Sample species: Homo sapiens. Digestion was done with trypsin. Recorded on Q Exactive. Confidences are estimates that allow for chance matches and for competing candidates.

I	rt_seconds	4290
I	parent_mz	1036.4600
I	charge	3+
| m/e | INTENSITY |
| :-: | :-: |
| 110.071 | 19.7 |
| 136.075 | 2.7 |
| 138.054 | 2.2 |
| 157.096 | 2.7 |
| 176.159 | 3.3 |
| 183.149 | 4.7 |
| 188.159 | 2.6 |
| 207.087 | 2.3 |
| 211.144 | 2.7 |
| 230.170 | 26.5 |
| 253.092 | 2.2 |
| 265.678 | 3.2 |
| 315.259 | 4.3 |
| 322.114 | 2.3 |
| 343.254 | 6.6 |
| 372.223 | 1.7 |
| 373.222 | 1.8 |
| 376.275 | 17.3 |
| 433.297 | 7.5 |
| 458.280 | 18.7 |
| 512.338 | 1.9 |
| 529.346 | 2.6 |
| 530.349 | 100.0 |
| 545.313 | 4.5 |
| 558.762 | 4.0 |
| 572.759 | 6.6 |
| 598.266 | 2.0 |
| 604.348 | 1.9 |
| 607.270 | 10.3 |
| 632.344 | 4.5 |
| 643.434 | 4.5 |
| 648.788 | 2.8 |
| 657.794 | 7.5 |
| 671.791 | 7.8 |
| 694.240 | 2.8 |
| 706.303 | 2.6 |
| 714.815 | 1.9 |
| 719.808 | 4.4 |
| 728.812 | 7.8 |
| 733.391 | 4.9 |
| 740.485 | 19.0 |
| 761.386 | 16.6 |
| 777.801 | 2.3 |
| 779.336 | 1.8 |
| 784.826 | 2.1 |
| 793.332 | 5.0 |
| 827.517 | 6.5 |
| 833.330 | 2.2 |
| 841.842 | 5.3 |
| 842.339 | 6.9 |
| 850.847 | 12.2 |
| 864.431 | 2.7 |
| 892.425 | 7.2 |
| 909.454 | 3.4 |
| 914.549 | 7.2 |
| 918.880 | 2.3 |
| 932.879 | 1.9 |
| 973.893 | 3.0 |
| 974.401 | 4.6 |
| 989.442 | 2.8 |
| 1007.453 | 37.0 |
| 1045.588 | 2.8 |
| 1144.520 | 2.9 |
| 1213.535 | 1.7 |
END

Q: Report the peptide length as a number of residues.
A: A total of 23 residues.

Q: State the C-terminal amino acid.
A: The residue is lysine (K).

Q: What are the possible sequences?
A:
1) (+229.16)-LDSSEMDHS(+79.97)ENEDYTMSSPLPGK(+229.16) - 99%

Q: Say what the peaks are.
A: 376.28 y1, 433.30 y2, 530.35 y3, 265.68 y3(2+), 643.43 y4, 740.49 y5, 827.52 y6, 914.55 y7, 1045.59 y8, 343.25 b1, 458.28 b2, 545.31 b3, 632.34 b4, 761.39 b5, 892.43 b6, 1007.45 b7, 1144.52 b8, 572.76 b8(2+), 777.80 b11(2+), 512.34 y3-18, 989.44 b7-18, 1213.54 b9-98, 607.27 b9-98(2+), 671.79 b10-98(2+), 728.81 b11-98(2+), 793.33 b12-98(2+), 850.85 b13-98(2+), 315.26 a1, 604.35 a4, 733.39 a5, 864.43 a6, 183.15 int PL-28, 211.14 int PL, 253.09 int DH, 110.07 imm(H), 136.08 imm(Y), 230.17 tag ion

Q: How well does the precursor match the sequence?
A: The theoretical m/z is 1036.4591, which gives an error of +0.9 ppm.